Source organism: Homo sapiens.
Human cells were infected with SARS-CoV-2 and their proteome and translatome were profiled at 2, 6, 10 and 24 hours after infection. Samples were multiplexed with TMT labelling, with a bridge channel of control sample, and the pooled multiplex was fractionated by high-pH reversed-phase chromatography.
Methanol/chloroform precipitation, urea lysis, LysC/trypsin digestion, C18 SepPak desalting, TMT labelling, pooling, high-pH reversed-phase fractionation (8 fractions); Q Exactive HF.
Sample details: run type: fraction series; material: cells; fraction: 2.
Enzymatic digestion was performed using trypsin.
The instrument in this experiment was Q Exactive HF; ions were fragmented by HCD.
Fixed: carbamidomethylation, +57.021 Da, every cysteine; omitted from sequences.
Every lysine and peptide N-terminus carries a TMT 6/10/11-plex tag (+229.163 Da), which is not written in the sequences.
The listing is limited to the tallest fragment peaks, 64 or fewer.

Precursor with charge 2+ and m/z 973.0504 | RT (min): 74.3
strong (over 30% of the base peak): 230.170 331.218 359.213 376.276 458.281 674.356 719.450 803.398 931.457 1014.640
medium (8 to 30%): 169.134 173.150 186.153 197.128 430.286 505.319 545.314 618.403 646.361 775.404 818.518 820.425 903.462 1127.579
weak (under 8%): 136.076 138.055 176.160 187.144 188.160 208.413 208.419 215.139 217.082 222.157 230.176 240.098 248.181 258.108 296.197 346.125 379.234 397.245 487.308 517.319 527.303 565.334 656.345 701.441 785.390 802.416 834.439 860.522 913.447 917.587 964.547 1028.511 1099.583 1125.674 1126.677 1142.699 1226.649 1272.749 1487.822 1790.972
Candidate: EVSEEQPVVTLEK (confident)
Calculated monoisotopic mass: 1944.0821 Da
Precursor mass error: +2.1 ppm
Backbone bonds with an ion: 12 of 12
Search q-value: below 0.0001
Protein's organism: Homo sapiens
Observed mass: 1944.086 Da
Residues whose order the peaks leave open: none
Ions assigned: {"230.170": "tag ion", "359.213": "b1", "931.457": "b6", "803.398": "b5", "376.276": "y1", "674.356": "b4", "458.281": "b2", "719.450": "y4", "1014.640": "y7", "331.218": "a1", "505.319": "y2", "545.314": "b3", "775.404": "a5", "430.286": "a2", "818.518": "y5", "618.403": "y3", "646.361": "a4", "903.462": "a6", "197.128": "int(PV)", "169.134": "int(PV-CO)", "1127.579": "b8", "296.197": "int(PVV)", "1028.511": "b7", "656.345": "b4-H2O", "1226.649": "b9", "527.303": "b3-H2O", "217.082": "int(SE)", "487.308": "y2-H2O", "517.319": "a3", "913.447": "b6-H2O", "917.587": "y6", "1099.583": "a8", "1126.677": "y8-NH3 isotope", "258.108": "int(EQ)", "1125.674": "y8-NH3", "397.245": "int(PVVT)", "346.125": "int(SEE)", "240.098": "int(EQ-H2O)", "785.390": "b5-H2O", "187.144": "int(TL-CO)", "1487.822": "y11", "701.441": "y4-H2O", "1142.699": "y8", "215.139": "int(TL)"}